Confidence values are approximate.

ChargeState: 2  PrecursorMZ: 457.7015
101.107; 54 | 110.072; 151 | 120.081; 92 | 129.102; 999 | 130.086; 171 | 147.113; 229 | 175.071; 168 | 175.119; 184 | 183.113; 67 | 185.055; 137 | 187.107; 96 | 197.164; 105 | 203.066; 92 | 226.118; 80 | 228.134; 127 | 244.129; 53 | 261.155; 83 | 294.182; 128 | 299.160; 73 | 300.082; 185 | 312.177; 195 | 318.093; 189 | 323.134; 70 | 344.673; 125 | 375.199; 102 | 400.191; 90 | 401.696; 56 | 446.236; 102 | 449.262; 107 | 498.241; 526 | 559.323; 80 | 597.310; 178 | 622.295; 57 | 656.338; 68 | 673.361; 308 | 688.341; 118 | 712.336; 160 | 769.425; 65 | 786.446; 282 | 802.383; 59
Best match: DSDVGEHR
Confidence: firm, 99%
Formula: C35H55N13O16; Precursor mass error: -0.6 ppm; Cleavages seen: 6 of 7; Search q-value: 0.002
Peak labels:
101.107; 54 [n/a] | 110.072; 151 [H immonium] | 120.081; 92 [n/a] | 129.102; 999 [n/a] | 130.086; 171 [n/a] | 147.113; 229 [n/a] | 175.071; 168 [a2] | 175.119; 184 [y1] | 183.113; 67 [n/a] | 185.055; 137 [b2-H2O] | 187.107; 96 [n/a] | 197.164; 105 [n/a] | 203.066; 92 [b2] | 226.118; 80 [n/a] | 228.134; 127 [n/a] | 244.129; 53 [n/a] | 261.155; 83 [n/a] | 294.182; 128 [n/a] | 299.160; 73 [y5++] | 300.082; 185 [b3-H2O] | 312.177; 195 [y2] | 318.093; 189 [b3] | 323.134; 70 [n/a] | 344.673; 125 [n/a] | 375.199; 102 [n/a] | 400.191; 90 [y7++] | 401.696; 56 [n/a] | 446.236; 102 [n/a] | 449.262; 107 [n/a] | 498.241; 526 [y4] | 559.323; 80 [n/a] | 597.310; 178 [y5] | 622.295; 57 [n/a] | 656.338; 68 [n/a] | 673.361; 308 [n/a] | 688.341; 118 [n/a] | 712.336; 160 [y6] | 769.425; 65 [n/a] | 786.446; 282 [n/a] | 802.383; 59 [n/a]

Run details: Sample species: Mus musculus. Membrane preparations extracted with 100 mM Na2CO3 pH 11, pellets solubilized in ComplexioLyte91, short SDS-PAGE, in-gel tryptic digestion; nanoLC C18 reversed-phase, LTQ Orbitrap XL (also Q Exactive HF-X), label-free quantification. Experimental condition: genotype: wild type; material: lung; extract: integral membrane fraction (carbonate-extracted); time: adult. Proteins were digested with trypsin.